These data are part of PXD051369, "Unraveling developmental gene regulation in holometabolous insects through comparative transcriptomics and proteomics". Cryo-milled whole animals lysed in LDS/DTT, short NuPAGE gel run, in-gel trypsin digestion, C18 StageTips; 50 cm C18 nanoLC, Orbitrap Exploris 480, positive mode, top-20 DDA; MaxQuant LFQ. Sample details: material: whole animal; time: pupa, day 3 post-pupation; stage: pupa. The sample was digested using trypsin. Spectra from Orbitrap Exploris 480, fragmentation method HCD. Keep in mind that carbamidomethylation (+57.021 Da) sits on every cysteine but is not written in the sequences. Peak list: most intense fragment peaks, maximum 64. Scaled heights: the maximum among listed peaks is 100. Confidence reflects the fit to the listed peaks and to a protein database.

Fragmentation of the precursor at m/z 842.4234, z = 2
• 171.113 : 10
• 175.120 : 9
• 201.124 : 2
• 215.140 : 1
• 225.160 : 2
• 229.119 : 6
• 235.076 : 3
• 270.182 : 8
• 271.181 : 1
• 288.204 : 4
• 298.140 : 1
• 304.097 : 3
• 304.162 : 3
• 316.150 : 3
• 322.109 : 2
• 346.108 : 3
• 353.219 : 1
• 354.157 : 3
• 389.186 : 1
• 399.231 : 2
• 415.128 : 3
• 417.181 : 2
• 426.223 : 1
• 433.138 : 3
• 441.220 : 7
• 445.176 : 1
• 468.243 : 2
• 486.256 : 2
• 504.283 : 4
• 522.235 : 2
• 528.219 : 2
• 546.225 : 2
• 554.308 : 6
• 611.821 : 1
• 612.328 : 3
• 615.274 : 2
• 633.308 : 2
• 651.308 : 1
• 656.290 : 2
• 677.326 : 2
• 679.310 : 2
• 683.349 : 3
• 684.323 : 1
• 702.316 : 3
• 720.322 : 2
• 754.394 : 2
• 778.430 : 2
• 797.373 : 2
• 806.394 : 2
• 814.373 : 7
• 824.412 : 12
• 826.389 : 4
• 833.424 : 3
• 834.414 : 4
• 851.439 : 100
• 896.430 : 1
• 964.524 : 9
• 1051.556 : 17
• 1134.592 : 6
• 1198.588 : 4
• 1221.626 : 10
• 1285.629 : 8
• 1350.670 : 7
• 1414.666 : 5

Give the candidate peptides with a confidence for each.
1. GIVESM[Oxidation]SIPAEIHER: secure

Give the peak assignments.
[(175.120, "y1"), (304.162, "y2"), (441.220, "y3"), (554.308, "y4"), (683.349, "y5"), (754.394, "y6"), (851.439, "y7"), (426.223, "y7^2"), (964.524, "y8"), (1051.556, "y9"), (1198.588, "y10"), (1285.629, "y11"), (1414.666, "y12"), (171.113, "b2"), (270.182, "b3"), (486.256, "b5"), (720.322, "b7"), (834.414, "y7-NH3"), (1134.592, "y10-CH4SO"), (1221.626, "y11-CH4SO"), (1350.670, "y12-CH4SO"), (468.243, "b5-H2O"), (702.316, "b7-H2O"), (833.424, "precursor-H2O^2"), (201.124, "SI internal"), (229.119, "VE internal"), (235.076, "SM[Oxidation] internal"), (298.140, "PAE internal"), (304.097, "SM[Oxidation]S-H2O internal"), (316.150, "VES internal"), (322.109, "SM[Oxidation]S internal"), (677.326, "PAEIHE internal")]